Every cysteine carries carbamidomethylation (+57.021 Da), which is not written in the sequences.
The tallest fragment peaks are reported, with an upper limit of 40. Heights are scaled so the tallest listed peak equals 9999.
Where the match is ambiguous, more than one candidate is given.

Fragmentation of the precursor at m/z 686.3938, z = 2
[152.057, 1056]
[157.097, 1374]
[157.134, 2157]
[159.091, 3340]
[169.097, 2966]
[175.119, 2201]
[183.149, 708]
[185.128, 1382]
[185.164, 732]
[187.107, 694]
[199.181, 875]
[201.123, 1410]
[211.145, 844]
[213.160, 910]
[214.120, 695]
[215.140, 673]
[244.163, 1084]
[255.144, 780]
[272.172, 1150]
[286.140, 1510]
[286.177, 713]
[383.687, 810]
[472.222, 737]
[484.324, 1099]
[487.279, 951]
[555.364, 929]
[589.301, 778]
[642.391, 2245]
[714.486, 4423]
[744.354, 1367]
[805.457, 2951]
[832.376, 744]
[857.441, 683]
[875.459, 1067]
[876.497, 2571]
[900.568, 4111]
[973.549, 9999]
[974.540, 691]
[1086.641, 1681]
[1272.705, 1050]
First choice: VGEWWSILILR, probability 99%
Elemental formula: C67H102N16O15
Mass error: +1.4 ppm
Cleavages seen: 6 of 10
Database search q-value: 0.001
From protein: Transcriptional regulator HxlR family (Rmet_4546, Q1LEL5)
Residues: 29-39
Organism: Cupriavidus metallidurans
Observed mass: 1370.773 Da
Stretches of unproven order: S6-L10
Matched peaks: 175.12: y1+ +R; 714.49: y6+; 900.57: y7+ +W; 1086.64: y8+ +W; 1272.71: y10+ +GE; 157.10: b2+ +VG; 286.14: b3+ +E; 472.22: b4+ +W; 159.09: imm. W
Probably mixed in: ALTFDDVLLVPAYSAVLPR/3 at m/z 687.39, with 185.13: b2+; 272.17: y2+; 286.18: b3+; 484.32: y4+; 555.36: y5+; 642.39: y6+; 805.46: y7+; 876.50: y8+; 973.55: y9+

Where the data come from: Organism of origin: Cupriavidus metallidurans CH34. Recorded for this sample: medium: Tris-buffered mineral salt medium with sodium gluconate. Proteolysis was carried out with trypsin. Data were collected with HCD fragmentation on Orbitrap Exploris 480.